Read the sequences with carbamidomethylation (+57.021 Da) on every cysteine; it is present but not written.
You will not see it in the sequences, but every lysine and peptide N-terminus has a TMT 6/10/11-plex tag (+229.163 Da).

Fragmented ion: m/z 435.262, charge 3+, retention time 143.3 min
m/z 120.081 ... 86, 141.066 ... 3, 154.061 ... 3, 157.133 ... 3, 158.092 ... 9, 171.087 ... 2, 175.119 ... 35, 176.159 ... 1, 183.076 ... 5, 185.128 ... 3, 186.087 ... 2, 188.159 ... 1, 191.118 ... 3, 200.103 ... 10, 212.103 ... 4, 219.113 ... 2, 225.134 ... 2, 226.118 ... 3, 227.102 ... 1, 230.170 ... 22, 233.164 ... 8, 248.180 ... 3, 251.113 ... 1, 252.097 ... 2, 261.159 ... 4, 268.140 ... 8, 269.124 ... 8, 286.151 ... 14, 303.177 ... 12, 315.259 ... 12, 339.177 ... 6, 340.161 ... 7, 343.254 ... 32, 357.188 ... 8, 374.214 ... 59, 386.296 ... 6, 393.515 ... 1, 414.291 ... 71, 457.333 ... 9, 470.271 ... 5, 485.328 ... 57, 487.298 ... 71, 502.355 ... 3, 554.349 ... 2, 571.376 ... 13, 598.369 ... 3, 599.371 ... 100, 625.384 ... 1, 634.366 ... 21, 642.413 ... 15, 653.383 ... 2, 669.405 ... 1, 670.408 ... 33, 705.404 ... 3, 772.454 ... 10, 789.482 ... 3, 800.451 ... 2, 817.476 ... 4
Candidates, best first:
  LAANAFLAQR - near certain
Modified residues: only the fixed ones | Molecular formula: C56[13C]4H99N16[15N]O15 | Matched intensity: 90% | Protein's organism: Homo sapiens
Fragment annotation:
m/z 120.081 ... 86 [imm F], 141.066 ... 3 [none], 154.061 ... 3 [none], 157.133 ... 3 [int. LA-CO], 158.092 ... 9 [y1-NH3], 171.087 ... 2 [none], 175.119 ... 35 [y1], 176.159 ... 1 [none], 183.076 ... 5 [none], 185.128 ... 3 [int. LA], 186.087 ... 2 [int. AN], 188.159 ... 1 [none], 191.118 ... 3 [int. AF-CO], 200.103 ... 10 [int. AQ], 212.103 ... 4 [none], 219.113 ... 2 [int. AF], 225.134 ... 2 [none], 226.118 ... 3 [none], 227.102 ... 1 [none], 230.170 ... 22 [whole tag], 233.164 ... 8 [int. FL-CO], 248.180 ... 3 [none], 251.113 ... 1 [none], 252.097 ... 2 [none], 261.159 ... 4 [int. FL], 268.140 ... 8 [none], 269.124 ... 8 [none], 286.151 ... 14 [y2-NH3], 303.177 ... 12 [y2], 315.259 ... 12 [a1], 339.177 ... 6 [none], 340.161 ... 7 [none], 343.254 ... 32 [b1], 357.188 ... 8 [y3-NH3], 374.214 ... 59 [y3], 386.296 ... 6 [a2], 393.515 ... 1 [none], 414.291 ... 71 [b2], 457.333 ... 9 [a3], 470.271 ... 5 [y4-NH3], 485.328 ... 57 [b3], 487.298 ... 71 [y4], 502.355 ... 3 [none], 554.349 ... 2 [none], 571.376 ... 13 [a4], 598.369 ... 3 [none], 599.371 ... 100 [b4], 625.384 ... 1 [none], 634.366 ... 21 [y5], 642.413 ... 15 [a5], 653.383 ... 2 [b5-NH3], 669.405 ... 1 [none], 670.408 ... 33 [b5], 705.404 ... 3 [y6], 772.454 ... 10 [none], 789.482 ... 3 [a6], 800.451 ... 2 [b6-NH3], 817.476 ... 4 [b6]

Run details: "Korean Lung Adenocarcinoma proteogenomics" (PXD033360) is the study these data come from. Species: Homo sapiens. Conditions of this sample: material: lung tissue; clinical group: never-smoker lung adenocarcinoma without EGFR or ALK alteration; extract: tryptic peptides, high-pH reversed-phase fraction, global proteome; fraction: 21. The digest was prepared with trypsin. MS/MS on Q Exactive, fragmentation by HCD.